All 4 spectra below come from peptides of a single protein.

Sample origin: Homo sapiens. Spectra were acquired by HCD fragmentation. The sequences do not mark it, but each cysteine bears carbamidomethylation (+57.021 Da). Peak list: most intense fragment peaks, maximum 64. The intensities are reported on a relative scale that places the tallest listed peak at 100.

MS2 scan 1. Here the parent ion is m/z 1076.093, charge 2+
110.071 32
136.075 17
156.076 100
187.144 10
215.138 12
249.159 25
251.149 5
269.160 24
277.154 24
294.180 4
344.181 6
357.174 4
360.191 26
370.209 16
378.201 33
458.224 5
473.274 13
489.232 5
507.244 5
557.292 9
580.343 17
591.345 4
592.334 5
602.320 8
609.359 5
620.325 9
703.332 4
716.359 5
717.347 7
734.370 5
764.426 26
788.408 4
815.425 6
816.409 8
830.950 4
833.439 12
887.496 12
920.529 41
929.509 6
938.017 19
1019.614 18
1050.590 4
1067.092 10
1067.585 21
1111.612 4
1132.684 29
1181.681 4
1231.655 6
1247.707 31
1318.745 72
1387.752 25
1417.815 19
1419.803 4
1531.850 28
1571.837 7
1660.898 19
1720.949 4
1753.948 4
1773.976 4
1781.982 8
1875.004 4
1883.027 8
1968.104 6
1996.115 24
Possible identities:
1) YLTLENVADLVRPSPLTLH	almost certain, 99%
Annotation:
m/z 156.08: y1
m/z 269.16: y2
m/z 370.21: y3
m/z 580.34: y5
m/z 764.43: y7
m/z 920.53: y8
m/z 1132.68: y10
m/z 1247.71: y11
m/z 1318.75: y12
m/z 1417.82: y13
m/z 1531.85: y14
m/z 1660.90: y15
m/z 830.95: y15^2
m/z 1773.98: y16
m/z 887.50: y16^2
m/z 938.02: y17^2
m/z 277.15: b2
m/z 378.20: b3
m/z 620.33: b5
m/z 734.37: b6
m/z 833.44: b7
m/z 1231.66: b11
m/z 1387.75: b12
m/z 1571.84: b14
m/z 1781.98: b16
m/z 1883.03: b17
m/z 1996.12: b18
m/z 251.15: y2-H2O
m/z 929.51: y17-NH3^2
m/z 360.19: b3-H2O
m/z 473.27: b4-H2O
m/z 602.32: b5-H2O
m/z 716.36: b6-H2O
m/z 717.35: b6-NH3
m/z 815.43: b7-H2O
m/z 816.41: b7-NH3
m/z 249.16: a2
m/z 592.33: a5
m/z 1968.10: a18
m/z 1067.09: prec-H2O^2
m/z 1067.59: prec-NH3^2
m/z 187.14: LT-CO internal
m/z 215.14: LT internal
m/z 344.18: TLE internal
m/z 357.17: LEN internal
m/z 458.22: TLEN internal
m/z 609.36: PSPLTL internal
m/z 110.07: imm H
m/z 136.08: imm Y

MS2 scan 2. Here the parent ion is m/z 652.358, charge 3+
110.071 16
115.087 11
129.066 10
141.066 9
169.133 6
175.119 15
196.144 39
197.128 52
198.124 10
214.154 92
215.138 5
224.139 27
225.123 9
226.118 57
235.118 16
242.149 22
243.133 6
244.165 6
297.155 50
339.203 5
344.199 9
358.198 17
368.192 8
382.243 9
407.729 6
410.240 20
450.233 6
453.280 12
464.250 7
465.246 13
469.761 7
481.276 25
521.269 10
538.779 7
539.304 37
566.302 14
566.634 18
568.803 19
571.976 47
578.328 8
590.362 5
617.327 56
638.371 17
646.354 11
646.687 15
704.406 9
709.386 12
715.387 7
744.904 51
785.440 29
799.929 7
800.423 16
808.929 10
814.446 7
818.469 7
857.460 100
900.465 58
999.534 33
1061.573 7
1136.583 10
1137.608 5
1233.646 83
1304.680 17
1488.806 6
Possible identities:
1) QLPQALAPHVDFVGGLHR	almost certain, 99%
Annotation:
m/z 175.12: y1
m/z 539.30: y5
m/z 638.37: y6
m/z 785.44: y7
m/z 900.47: y8
m/z 999.53: y9
m/z 1136.58: y10
m/z 568.80: y10^2
m/z 1233.65: y11
m/z 617.33: y11^2
m/z 1304.68: y12
m/z 709.39: y13^2
m/z 1488.81: y14
m/z 744.90: y14^2
m/z 808.93: y15^2
m/z 857.46: y16^2
m/z 571.98: y16^3
m/z 242.15: b2
m/z 339.20: b3
m/z 799.93: y15-H2O^2
m/z 800.42: y15-NH3^2
m/z 224.14: b2-H2O
m/z 225.12: b2-NH3
m/z 450.23: b4-NH3
m/z 521.27: b5-NH3
m/z 704.41: b7-H2O
m/z 469.76: b9-H2O^2
m/z 214.15: a2
m/z 646.35: prec-H2O^3
m/z 646.69: prec-NH3^3
m/z 198.12: PQ-CO internal
m/z 226.12: PQ internal
m/z 235.12: PH internal
m/z 297.16: PQA internal
m/z 410.24: LPQA internal
m/z 481.28: PQALA internal
m/z 578.33: PQALAP internal
m/z 110.07: imm H

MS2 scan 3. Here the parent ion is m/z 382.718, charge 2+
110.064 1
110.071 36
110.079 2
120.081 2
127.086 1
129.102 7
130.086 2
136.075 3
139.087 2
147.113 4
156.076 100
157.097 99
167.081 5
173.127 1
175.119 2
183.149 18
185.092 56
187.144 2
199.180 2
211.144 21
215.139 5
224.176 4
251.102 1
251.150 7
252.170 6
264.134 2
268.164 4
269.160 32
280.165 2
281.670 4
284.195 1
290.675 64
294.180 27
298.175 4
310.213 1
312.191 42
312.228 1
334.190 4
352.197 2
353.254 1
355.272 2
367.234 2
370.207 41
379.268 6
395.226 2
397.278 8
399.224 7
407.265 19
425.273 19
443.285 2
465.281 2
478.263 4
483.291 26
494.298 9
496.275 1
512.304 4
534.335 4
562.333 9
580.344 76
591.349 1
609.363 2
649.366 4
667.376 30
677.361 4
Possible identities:
1) PSPLTLH	almost certain, 99%
Annotation:
m/z 156.08: y1
m/z 269.16: y2
m/z 370.21: y3
m/z 483.29: y4
m/z 580.34: y5
m/z 290.68: y5^2
m/z 667.38: y6
m/z 334.19: y6^2
m/z 185.09: b2
m/z 395.23: b4
m/z 496.28: b5
m/z 609.36: b6
m/z 251.15: y2-H2O
m/z 352.20: y3-H2O
m/z 465.28: y4-H2O
m/z 562.33: y5-H2O
m/z 281.67: y5-H2O^2
m/z 649.37: y6-H2O
m/z 167.08: b2-H2O
m/z 264.13: b3-H2O
m/z 478.26: b5-H2O
m/z 591.35: b6-H2O
m/z 157.10: a2
m/z 367.23: a4
m/z 183.15: PL-CO internal
m/z 187.14: LT-CO internal
m/z 211.14: PL internal
m/z 215.14: LT internal
m/z 280.17: SPL-H2O internal
m/z 294.18: PLT-H2O internal
m/z 298.18: SPL internal
m/z 312.19: PLT internal
m/z 399.22: SPLT internal
m/z 425.27: PLTL internal
m/z 110.07: imm H

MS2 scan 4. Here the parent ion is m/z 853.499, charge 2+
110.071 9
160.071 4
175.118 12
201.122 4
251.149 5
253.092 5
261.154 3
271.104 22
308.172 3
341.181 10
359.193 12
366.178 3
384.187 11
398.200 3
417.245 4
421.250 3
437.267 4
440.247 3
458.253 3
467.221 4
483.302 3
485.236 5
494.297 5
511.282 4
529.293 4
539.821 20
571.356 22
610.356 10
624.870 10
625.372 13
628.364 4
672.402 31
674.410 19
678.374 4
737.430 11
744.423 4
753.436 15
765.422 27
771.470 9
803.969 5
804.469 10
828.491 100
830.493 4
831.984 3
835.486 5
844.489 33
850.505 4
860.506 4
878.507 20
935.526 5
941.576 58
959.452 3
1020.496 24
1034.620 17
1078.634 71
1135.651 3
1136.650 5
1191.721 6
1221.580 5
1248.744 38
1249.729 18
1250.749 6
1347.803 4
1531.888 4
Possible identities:
1) VTGTVGLHLGVTPSVIR	almost certain, 99%
Annotation:
m/z 175.12: y1
m/z 571.36: y5
m/z 672.40: y6
m/z 771.47: y7
m/z 828.49: y8
m/z 941.58: y9
m/z 1078.63: y10
m/z 539.82: y10^2
m/z 1191.72: y11
m/z 1248.74: y12
m/z 624.87: y12^2
m/z 1347.80: y13
m/z 674.41: y13^2
m/z 753.44: y15^2
m/z 803.97: y16^2
m/z 201.12: b2
m/z 359.19: b4
m/z 458.25: b5
m/z 628.36: b7
m/z 765.42: b8
m/z 878.51: b9
m/z 935.53: b10
m/z 1135.65: b12
m/z 1531.89: b16
m/z 341.18: b4-H2O
m/z 440.25: b5-H2O
m/z 610.36: b7-H2O
m/z 860.51: b9-H2O
m/z 737.43: a8
m/z 844.49: prec-H2O^2
m/z 251.15: LH internal
m/z 308.17: GLH internal
m/z 110.07: imm H
m/z 625.37: y12^2+i
m/z 804.47: y16^2+i

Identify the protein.
Tripeptidyl-peptidase 1 (TPP1, O14773).

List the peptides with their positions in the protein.
YLTLENVADLVRPSPLTLH (79-97), PSPLTLH (91-97), QLPQALAPHVDFVGGLHR (158-175), VTGTVGLHLGVTPSVIR (190-206).

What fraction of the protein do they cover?
They account for 54 of the protein's 563 residues (10%).